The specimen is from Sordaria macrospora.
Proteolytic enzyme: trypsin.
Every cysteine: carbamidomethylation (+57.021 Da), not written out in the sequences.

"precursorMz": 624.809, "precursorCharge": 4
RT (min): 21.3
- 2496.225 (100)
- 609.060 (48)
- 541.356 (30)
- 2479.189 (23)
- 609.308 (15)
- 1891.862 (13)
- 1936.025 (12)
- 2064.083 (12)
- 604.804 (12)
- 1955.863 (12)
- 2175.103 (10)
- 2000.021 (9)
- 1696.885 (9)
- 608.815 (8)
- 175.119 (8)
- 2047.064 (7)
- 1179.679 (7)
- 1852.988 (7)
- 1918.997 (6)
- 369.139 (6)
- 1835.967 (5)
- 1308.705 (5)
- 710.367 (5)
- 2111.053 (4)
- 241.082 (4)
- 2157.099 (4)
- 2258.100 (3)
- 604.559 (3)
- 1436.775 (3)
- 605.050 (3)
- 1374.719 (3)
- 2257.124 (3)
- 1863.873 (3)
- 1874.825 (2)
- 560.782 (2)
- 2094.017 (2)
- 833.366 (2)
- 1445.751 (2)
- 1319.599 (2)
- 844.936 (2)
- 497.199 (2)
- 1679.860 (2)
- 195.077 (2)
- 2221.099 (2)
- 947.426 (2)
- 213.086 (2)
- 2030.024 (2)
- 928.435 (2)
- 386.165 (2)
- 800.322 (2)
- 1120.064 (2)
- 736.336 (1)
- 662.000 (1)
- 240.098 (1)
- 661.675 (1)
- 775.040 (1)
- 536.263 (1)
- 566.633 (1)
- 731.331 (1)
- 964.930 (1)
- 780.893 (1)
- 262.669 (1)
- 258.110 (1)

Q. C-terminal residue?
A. That is arginine (R).

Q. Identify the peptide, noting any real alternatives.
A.
  (-17.03)-QEQQM(+15.99)RPYQEANRAPEPLRR - confident, 99%

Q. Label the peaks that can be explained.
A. {"y1": 175.119, "a2": 213.086, "b2": 241.082, "y4-NH3^2": 262.669, "b3": 369.139, "internal EQQ": 386.165, "b4": 497.199, "y4": 541.356, "b6-CH4SO": 736.336, "y18-NH3^2": 1120.064, "y10": 1179.679, "y11": 1308.705, "y12": 1436.775, "y14-NH3": 1679.860, "y14": 1696.885, "y15-NH3": 1835.967, "y15": 1852.988, "b16-CH4SO": 1891.862, "y16-CH4SO": 1936.025, "b16": 1955.863, "y16": 2000.021, "y17-CH4SO": 2064.083, "y17-NH3": 2111.053, "b19-CH4SO": 2258.100, "precursor": 2496.225}

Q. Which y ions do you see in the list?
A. y1, y4, y10, y11, y12, y14, y15 and y16.

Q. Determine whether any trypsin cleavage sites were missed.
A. Missed sites: 2, after R13 and R19.

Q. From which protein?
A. Uncharacterized protein (SMACR_04199, A0A8S8ZGA8), residues 514 to 533.